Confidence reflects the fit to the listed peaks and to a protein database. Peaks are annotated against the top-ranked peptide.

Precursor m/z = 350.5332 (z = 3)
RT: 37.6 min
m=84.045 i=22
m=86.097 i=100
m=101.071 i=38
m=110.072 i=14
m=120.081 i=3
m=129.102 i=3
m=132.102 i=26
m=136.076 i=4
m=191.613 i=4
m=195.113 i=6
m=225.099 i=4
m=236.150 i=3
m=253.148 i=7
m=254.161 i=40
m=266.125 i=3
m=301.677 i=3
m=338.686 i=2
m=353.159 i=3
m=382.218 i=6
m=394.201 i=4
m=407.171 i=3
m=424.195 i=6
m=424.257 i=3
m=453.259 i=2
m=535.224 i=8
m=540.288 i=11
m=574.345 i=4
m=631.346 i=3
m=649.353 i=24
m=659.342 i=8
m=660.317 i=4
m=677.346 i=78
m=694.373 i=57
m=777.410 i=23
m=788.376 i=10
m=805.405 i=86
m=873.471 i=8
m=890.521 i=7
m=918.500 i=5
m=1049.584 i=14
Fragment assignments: 132.10 = y1, 254.16 = b2, 382.22 = b3, 191.61 = b3++, 453.26 = b4, 540.29 = b5, 677.35 = b6, 805.41 = b7, 236.15 = b2-H2O, 659.34 = b6-H2O, 660.32 = b6-NH3, 788.38 = b7-NH3, 394.20 = b7-H2O++, 649.35 = a6, 777.41 = a7, 1049.58 = prec, 225.10 = internal SH, 266.13 = internal HQ, 353.16 = internal SHQ, 424.20 = internal QASH, 84.05 = Imm-Q-NH3, 86.10 = Imm-L/I, 101.07 = Imm-Q, 110.07 = Imm-H
Suggested sequence: RPQASHQLL, very high, 99%
PTMs: none; Theoretical neutral mass: 1048.5778 Da; Precursor mass error: -0.0 ppm; Share of listed intensity explained: 81%; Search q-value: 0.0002; Taxon: Homo sapiens

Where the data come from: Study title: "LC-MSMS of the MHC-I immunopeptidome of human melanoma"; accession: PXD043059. The sample material stems from Homo sapiens. The sample: extract: MHC class I immunoprecipitated peptides. No protease was added before measurement. The mass spectrometer was orbitrap.